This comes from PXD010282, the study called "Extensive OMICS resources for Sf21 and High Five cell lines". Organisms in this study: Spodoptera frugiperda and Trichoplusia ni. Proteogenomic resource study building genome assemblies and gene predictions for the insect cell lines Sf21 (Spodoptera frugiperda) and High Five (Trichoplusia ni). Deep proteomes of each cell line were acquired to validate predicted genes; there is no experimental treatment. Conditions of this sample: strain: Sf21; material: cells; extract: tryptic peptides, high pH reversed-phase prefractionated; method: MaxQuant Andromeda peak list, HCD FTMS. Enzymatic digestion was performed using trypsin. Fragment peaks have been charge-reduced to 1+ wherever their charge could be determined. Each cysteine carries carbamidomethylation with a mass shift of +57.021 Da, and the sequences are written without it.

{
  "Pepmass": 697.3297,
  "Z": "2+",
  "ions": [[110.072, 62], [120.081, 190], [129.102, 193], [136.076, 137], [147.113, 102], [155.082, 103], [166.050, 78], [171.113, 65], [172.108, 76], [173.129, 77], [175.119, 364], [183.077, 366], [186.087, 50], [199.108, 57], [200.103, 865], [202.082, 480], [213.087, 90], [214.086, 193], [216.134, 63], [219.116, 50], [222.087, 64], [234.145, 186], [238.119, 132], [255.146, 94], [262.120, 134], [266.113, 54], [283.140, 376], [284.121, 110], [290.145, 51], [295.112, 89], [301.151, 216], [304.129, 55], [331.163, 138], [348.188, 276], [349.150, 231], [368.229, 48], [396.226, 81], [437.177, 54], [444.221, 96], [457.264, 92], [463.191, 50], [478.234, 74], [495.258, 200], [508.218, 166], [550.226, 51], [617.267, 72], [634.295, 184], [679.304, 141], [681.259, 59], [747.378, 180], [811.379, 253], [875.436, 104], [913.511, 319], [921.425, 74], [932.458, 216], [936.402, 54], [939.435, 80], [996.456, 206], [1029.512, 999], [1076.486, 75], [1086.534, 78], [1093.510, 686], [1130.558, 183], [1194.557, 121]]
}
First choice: AQTPGQLW(+3.99)AM(+15.99)DR
Confidence in the match: strong
Competing matches: nothing close
Modified residues: oxidation to kynurenine on W8 and oxidation on M10
Formula: C58H92N18O20S
Theoretical neutral mass: 1392.6456 Da
Mass error: -0.5 ppm
Bond coverage: 9 of 11
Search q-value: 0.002
Order not shown by the fragments: A1-Q2, L7-W8
Peak annotations: 1029.512 y(9)-64 | 200.103 b(2) | 1093.510 y(9) | 283.140 b(3)-18 | 183.077 b(2)-17 | 175.119 y(1) | 811.379 y(6) | 301.151 b(3) | 932.458 y(8)-64 | 996.456 y(8) | 634.295 y(5)-64 | 1130.558 y(10)-64 | 747.378 y(6)-64 | 508.218 y(4) | 1194.557 y(10) | 284.121 b(3)-17 | 875.436 y(7)-64 | 444.221 y(4)-64 | 396.226 PGQL internal | 939.435 y(7) | 172.108 a(2) | 1076.486 y(9)-17 | 921.425 y(7)-18 | 681.259 y(5)-17 | 437.177 y(3) | 290.145 y(2)